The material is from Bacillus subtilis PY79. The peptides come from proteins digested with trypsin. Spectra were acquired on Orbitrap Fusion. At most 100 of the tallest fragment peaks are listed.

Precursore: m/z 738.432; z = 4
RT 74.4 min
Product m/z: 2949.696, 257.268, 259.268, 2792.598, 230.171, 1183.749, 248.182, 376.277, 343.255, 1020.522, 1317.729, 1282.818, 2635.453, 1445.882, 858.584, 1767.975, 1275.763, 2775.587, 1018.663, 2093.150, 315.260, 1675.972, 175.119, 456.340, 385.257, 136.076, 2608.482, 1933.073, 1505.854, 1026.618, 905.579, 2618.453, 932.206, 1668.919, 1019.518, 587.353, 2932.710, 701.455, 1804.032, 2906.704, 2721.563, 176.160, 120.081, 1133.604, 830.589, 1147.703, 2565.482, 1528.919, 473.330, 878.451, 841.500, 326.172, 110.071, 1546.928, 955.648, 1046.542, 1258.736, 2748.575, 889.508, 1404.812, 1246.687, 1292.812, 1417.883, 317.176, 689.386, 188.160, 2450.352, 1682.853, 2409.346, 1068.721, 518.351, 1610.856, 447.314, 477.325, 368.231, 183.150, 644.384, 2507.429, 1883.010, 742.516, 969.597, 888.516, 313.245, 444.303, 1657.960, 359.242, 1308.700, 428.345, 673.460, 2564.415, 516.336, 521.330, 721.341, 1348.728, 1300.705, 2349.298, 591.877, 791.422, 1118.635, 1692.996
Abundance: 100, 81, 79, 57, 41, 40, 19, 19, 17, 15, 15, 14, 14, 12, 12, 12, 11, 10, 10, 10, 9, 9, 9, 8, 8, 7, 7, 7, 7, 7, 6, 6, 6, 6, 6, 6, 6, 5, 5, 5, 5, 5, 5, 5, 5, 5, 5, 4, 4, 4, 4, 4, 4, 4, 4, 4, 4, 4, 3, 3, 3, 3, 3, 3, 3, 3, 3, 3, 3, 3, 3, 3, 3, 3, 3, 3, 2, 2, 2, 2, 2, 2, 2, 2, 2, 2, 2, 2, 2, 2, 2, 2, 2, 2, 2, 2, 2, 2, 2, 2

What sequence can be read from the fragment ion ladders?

The 4+ precursor ion, m/z 738.432, has neutral mass 2949.699 Da.

y series, read from the C-terminus, beginning at water plus a proton (19.018):
y1 175.119: +156.101 = R
y3 385.257: +210.138 = tentatively L/I + P, order unknown
y4 742.516: +357.259 = K(+229.16)
y5 905.579: +163.063 = Y
y6 1018.663: +113.084 = L/I
y7 1147.703: +129.040 = E
y8 1275.763: +128.060 = Q
y9 1404.812: +129.049 = E
y10 1505.854: +101.042 = T
y11 1668.919: +163.065 = Y
y12 1767.975: +99.056 = V
y13 1883.010: +115.035 = D
y15 2093.150: +210.140 = tentatively L/I + P, order unknown
y17 2507.429: +414.279 = tentatively G + K(+229.16), order unknown
y18 2608.482: +101.053 = T
MH+ exceeds the last y ion by 342.22, corresponding to L/I with the terminal +229.16

We read the b series from the N-terminus, starting from a proton (1.007):
b1 343.255: +342.248 = L/I with the terminal +229.16
b2 444.303: +101.048 = T
b4 858.584: +414.281 = tentatively G + K(+229.16), order unknown
b6 1068.721: +210.137 = tentatively L/I + P, order unknown
b7 1183.749: +115.028 = D
b8 1282.818: +99.069 = V
b9 1445.882: +163.064 = Y
b10 1546.928: +101.046 = T
b11 1675.972: +129.044 = E
b12 1804.032: +128.060 = Q
b13 1933.073: +129.041 = E

From these steps alone: (tmt)-LT<gap 414.281><gap 210.137>DVYTEQELYK(tmt)<gap 210.138>R. L stands for leucine or isoleucine, which have the same mass.

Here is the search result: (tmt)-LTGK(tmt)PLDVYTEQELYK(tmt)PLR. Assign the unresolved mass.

GK(tmt) accounts for the 414.281 gap (calc. 414.279).
PL accounts for the 210.137 gap (calc. 210.137).
PL accounts for the 210.138 gap (calc. 210.137).
Total: 2949.715 Da calculated, 2949.699 Da from the precursor.

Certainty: 90%
Peak assignments: 136.076 -> Imm-Y, 175.119 -> y1, 230.171 -> intact tag, 315.260 -> a1, 326.172 -> int PLD, 343.255 -> b1, 368.231 -> y3-NH3, 385.257 -> y3, 444.303 -> b2, 473.330 -> a3, 516.336 -> int TGK(tmt), 742.516 -> y4, 830.589 -> a4, 858.584 -> b4, 888.516 -> b17 3+, 905.579 -> y5, 1018.663 -> y6, 1068.721 -> b6, 1147.703 -> y7, 1183.749 -> b7, 1258.736 -> y8-NH3, 1275.763 -> y8, 1282.818 -> b8, 1404.812 -> y9, 1417.883 -> a9, 1445.882 -> b9, 1505.854 -> y10, 1528.919 -> b10-H2O, 1546.928 -> b10, 1657.960 -> b11-H2O, 1668.919 -> y11, 1675.972 -> b11, 1767.975 -> y12, 1804.032 -> b12, 1883.010 -> y13, 1933.073 -> b13, 2093.150 -> y15, 2507.429 -> y17, 2608.482 -> y18